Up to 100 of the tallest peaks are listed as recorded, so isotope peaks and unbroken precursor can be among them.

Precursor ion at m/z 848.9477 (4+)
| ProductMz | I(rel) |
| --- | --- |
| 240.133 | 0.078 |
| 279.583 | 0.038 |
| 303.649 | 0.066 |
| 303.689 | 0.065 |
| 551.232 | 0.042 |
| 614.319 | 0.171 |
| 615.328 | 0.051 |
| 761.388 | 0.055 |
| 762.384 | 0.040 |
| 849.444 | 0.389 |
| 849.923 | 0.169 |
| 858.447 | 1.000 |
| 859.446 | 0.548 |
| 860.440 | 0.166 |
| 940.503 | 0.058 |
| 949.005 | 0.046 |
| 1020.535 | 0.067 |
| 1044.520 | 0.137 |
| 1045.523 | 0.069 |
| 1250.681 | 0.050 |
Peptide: AAPATTASTASVAPASGVKTALNPAAAWPFPTGSRP [60%]
Measured neutral mass: 3391.762 Da
Assignments: y6 (614.32) | y7 +F (761.39) | y8 +P (858.45) | y9 +W (1044.52) | b3 +AAP (240.13) | y6 iso1 (615.33) | y8 iso1 (859.45) | y9 iso1 (1045.52)

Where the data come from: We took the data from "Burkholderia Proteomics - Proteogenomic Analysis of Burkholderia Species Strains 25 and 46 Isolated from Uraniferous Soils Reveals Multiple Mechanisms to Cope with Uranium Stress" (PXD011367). This one is from Burkholderia sp. H5.7(2011). Peptides were generated by digestion with trypsin. Run on Q Exactive.